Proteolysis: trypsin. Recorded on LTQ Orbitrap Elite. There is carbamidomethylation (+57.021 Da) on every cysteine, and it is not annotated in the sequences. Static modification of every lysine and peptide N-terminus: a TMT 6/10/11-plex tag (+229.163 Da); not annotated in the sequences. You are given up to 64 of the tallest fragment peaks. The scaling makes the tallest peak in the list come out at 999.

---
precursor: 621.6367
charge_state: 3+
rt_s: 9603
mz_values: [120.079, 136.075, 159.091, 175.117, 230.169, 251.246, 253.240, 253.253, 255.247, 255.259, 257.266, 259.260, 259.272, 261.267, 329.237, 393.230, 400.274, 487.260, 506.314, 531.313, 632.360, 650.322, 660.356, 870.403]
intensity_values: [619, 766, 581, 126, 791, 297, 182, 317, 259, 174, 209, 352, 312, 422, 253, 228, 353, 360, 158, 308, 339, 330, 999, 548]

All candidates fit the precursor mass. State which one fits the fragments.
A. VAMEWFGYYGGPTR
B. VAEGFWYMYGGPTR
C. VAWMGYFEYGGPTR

A = VAMEWFGYYGGPTR.

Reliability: very strong
Assigned peaks:
m/z 120.08: imm. F
m/z 136.08: imm. Y
m/z 159.09: imm. W
m/z 175.12: y1
m/z 230.17: cleaved tag
m/z 329.24: b1
m/z 400.27: b2
m/z 487.26: y5
m/z 531.31: b3
m/z 632.36: a4
m/z 650.32: y6
m/z 660.36: b4
m/z 870.40: y8